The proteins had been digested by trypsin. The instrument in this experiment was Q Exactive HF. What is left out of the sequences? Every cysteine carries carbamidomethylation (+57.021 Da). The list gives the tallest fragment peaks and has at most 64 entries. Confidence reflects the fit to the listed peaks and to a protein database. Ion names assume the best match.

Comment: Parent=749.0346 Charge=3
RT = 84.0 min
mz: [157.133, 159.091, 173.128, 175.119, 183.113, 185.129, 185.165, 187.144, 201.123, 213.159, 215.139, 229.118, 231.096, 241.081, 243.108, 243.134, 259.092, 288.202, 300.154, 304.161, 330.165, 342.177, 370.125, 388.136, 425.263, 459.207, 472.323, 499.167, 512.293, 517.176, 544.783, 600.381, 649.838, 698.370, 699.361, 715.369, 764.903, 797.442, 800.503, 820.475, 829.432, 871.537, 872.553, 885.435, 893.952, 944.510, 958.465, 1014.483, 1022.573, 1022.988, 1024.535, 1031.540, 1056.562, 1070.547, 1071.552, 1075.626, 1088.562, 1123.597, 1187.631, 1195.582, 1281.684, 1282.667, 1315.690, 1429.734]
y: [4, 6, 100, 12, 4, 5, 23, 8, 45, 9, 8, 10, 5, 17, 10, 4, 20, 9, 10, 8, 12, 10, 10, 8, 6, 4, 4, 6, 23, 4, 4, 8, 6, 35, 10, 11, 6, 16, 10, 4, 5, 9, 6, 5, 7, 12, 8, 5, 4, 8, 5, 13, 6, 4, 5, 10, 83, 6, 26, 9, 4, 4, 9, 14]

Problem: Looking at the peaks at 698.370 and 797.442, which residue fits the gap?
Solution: The residue matching the gap of 99.072 is valine (V), residue mass 99.068.

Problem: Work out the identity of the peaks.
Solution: 175.119: y1+ +R, 288.202: y2+ +L, 425.263: y3+ +H, 512.293: y4+ +S, 698.370: y5+ +W, 797.442: y6+ +V, 944.510: y7+ +F, 1031.540: y8+ +S, 1088.562: y9+ +G, 544.783: y9++, 1187.631: y10+ +V, 1315.690: y11+ +Q, 1429.734: y12+ +N, 715.369: y12++, 764.903: y13++ +V, 829.432: y14++ +E, 893.952: y15++ +E, 958.465: y16++ +E, 1022.988: y17++ +E, 201.123: b2+ +SL, 330.165: b3+ +E, 459.207: b4+ +E, 1070.547: y9-H2O+, 649.838: y11-NH3++, 885.435: y15-NH3++, 1014.483: y17-NH3++, 183.113: b2-H2O+, 173.128: a2+, 215.139: LE-CO internal, 229.118: EV internal, 231.096: EE-CO internal, 241.081: EE-H2O internal, 243.108: NQ internal, 243.134: LE internal, 259.092: EE internal, 342.177: VNQ internal, 370.125: EEE-H2O internal, 388.136: EEE internal, 517.176: EEEE internal, 159.091: imm. W, 1071.552: y9-H2O+ isotope

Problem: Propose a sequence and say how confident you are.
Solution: SLEEEEVNQVGSFVWSHLR
Reliability: 99%
Competing matches: none

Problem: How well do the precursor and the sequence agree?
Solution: Against the calculated m/z of 749.0343, the error is +0.4 ppm.

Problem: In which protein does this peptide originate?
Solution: Apolipophorins (A0A7M7T6M4), residues 619 to 637 (not unique: other genes encoding it, 4).

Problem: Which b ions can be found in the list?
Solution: b2, b3 and b4.